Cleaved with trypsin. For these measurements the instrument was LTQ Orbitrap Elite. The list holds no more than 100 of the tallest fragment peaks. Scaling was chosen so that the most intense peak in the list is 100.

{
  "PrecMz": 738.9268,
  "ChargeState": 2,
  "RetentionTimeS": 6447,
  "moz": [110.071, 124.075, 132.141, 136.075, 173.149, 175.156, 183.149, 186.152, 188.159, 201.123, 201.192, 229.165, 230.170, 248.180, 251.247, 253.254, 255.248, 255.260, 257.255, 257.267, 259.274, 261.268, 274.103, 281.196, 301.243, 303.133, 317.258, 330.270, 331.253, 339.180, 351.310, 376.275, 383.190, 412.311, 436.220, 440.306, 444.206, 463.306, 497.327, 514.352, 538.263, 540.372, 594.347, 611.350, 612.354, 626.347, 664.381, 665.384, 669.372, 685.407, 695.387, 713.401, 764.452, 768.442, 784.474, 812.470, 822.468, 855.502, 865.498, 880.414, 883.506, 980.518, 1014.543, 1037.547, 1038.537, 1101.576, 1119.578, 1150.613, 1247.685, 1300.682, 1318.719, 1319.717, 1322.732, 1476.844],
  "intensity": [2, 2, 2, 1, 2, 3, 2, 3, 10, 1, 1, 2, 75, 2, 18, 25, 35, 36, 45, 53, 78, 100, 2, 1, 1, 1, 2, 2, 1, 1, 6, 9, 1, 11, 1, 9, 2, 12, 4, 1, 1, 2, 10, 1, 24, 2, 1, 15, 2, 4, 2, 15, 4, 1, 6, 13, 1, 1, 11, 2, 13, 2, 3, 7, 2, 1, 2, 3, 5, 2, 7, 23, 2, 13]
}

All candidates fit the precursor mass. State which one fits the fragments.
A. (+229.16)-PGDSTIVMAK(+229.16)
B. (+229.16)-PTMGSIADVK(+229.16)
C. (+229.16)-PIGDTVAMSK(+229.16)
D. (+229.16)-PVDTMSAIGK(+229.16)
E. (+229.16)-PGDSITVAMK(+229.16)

C: (+229.16)-PIGDTVAMSK(+229.16). Matches among the b and y ions: 3 for A, 3 for B, 16 for C, 3 for D and 3 for E.

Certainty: very strong
Labelled peaks: y1 +K(+229.16) 376.275, y2 +S 463.306, y3 +M 594.347, y4 +A 665.384, y5 +V 764.452, y6 +T 865.498, y7 +D 980.518, y8 +G 1037.547, b2 +(+229.16)-PI 440.306, b3 +G 497.327, b4 +D 612.354, b5 +T 713.401, b6 +V 812.470, b7 +A 883.506, b8 +M 1014.543, b9 +S 1101.576, b5-H2O 695.387, a2 412.311, a5 685.407, a6 784.474, parent 1476.844, int(GDT) 274.103, tag ion 230.170